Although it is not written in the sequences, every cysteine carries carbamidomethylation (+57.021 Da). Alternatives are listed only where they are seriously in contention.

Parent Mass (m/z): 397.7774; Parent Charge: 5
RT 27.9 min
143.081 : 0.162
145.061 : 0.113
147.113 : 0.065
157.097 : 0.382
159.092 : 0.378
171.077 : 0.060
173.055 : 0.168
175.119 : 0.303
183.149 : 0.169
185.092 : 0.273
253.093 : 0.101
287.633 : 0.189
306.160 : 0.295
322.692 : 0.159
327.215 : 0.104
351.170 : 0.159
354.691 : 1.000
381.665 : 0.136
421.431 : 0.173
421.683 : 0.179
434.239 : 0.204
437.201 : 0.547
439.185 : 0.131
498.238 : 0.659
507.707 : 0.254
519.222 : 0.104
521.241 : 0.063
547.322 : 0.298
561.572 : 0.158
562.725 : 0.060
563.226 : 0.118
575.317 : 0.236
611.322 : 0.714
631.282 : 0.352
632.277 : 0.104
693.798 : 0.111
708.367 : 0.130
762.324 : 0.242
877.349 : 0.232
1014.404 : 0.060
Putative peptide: IGDQWDKQHDMGHMMR
Match confidence: secure
Next best: n/a
Modified residues: none
Precursor mass error: +0.2 ppm
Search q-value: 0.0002
Taxon: Homo sapiens
Residues the ladder does not order: I1-Q8
Annotated peaks: y(3) = 437.201 | immonium W = 159.092 | y(5) = 631.282 | y(1) = 175.119 | y(2) = 306.160 | y(8)++ = 507.707 | y(6) = 762.324 | y(7) = 877.349 | y(4)++ = 287.633 | y(6)++ = 381.665 | y(9)-NH3++ = 563.226 | y(9)-H2O++ = 562.725 | y(8) = 1014.404

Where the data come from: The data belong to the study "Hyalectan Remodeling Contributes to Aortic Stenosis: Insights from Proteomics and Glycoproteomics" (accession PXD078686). Species of origin: Homo sapiens. Sample conditions: material: aortic valve leaflet; extract: 4 M guanidine hydrochloride extract (core matrisome), deglycosylated. For digestion, trypsin was used. Instrument and fragmentation method: Q Exactive HF, HCD.